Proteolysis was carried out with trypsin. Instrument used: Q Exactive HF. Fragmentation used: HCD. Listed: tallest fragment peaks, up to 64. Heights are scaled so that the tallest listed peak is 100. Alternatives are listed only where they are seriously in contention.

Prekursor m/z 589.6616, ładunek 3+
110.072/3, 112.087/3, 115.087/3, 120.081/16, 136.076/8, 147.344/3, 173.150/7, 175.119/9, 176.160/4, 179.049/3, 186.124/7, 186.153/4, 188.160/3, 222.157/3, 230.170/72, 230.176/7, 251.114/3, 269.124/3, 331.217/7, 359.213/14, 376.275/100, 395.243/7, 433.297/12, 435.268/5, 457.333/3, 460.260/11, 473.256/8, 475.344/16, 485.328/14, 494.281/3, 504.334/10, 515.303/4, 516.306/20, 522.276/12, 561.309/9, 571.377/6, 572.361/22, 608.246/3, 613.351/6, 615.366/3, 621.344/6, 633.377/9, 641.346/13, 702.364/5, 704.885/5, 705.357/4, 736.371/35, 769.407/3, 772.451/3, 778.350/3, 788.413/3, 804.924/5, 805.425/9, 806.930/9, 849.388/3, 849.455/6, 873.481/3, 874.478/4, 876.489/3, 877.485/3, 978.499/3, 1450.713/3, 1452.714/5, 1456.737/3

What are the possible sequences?
(tmt)-EYVDLEREAGK(tmt)
Confidence: very high
Alternatives: none

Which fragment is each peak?
376.275 (y1) | 230.170 (tag ion) | 736.371 (b4) | 516.306 (y7²⁺) | 359.213 (b1) | 522.276 (b2) | 433.297 (y2) | 504.334 (y3) | 633.377 (y4) | 136.076 (imm(Y)) | 331.217 (a1) | 395.243 (y5²⁺) | 621.344 (b3) | 849.455 (b5) | 704.885 (y10²⁺) | 978.499 (b6) | 494.281 (a2) | 772.451 (y5-NH3) | 112.087 (imm(R-NH3)) | 615.366 (y4-H2O)